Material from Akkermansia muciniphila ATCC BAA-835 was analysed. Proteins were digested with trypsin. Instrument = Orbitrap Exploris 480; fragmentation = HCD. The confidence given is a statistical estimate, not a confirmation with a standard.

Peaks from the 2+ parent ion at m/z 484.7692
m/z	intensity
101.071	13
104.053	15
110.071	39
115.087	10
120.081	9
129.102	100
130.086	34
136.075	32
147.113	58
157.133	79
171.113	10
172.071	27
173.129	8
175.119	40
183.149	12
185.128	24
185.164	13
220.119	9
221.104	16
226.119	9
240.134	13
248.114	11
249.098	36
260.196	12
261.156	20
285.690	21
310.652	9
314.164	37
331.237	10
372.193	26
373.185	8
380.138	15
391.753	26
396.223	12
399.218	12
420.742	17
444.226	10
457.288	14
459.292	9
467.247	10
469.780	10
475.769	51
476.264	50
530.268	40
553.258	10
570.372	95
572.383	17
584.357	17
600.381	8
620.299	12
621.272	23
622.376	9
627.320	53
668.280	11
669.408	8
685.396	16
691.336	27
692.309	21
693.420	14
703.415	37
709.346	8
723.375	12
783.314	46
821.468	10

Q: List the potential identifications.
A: {"QHMLQAIK": "99%"}

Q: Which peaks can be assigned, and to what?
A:
a1	101.071
M immonium	104.053
H immonium	110.071
y1-H2O	129.102
y1-NH3	130.086
y1	147.113
b2-H2O	248.114
b2-NH3	249.098
y2	260.196
b5-H2O++	310.652
y3	331.237
b3-NH3	380.138
y7++	420.742
int MLQA	444.226
y4	459.292
precursor-H2O++	475.769
precursor-NH3++	476.264
y5	572.383
b5-H2O	620.299
b6-H2O	691.336
y6	703.415
b6	709.346

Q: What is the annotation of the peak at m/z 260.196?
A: At m/z 260.196 the ion is y2, which denotes the last 2 residues (IK), charge 1+.

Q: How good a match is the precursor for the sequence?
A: Theoretical m/z 484.7709; mass error -3.6 ppm.